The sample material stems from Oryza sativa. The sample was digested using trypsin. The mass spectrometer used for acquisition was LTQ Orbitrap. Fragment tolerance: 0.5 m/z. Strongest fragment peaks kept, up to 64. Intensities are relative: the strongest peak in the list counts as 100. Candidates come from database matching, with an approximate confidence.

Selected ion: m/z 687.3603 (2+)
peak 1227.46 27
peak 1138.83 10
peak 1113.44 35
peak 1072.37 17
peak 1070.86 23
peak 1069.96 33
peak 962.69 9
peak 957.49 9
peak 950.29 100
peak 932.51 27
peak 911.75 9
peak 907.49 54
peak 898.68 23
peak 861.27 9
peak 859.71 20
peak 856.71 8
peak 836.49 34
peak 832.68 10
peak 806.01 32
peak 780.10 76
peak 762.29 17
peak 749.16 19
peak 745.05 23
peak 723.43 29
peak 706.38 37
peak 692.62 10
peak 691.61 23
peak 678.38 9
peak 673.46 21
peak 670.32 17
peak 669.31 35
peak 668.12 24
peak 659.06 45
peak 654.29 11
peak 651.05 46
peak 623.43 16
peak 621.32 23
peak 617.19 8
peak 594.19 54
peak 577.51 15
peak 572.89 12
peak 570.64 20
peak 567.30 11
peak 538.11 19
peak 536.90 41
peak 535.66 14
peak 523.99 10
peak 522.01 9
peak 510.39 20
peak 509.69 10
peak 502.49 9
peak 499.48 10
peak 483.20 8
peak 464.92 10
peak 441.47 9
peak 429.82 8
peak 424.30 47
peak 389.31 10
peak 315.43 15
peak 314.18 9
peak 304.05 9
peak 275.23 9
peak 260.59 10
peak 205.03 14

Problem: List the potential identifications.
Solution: GFVYALEGIYNK (confident, 99%)

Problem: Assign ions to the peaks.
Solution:
424.30 → y3 +YNK
536.90 → y4 +I
594.19 → y5 +G
723.43 → y6 +E
836.49 → y7 +L
907.49 → y8 +A
535.66 → y9++ +Y
659.06 → y11++ +FV
205.03 → b2 +GF
304.05 → b3 +V
651.05 → b6 +YAL
780.10 → b7 +E
950.29 → b9 +GI
1113.44 → b10 +Y
1227.46 → b11 +N
762.29 → b7-H2O
932.51 → b9-H2O
678.38 → precursor-H2O++

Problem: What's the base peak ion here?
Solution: The ion observed at m/z 950.29 is b9. It represents the first 9 residues (GFVYALEGI), charge 1+.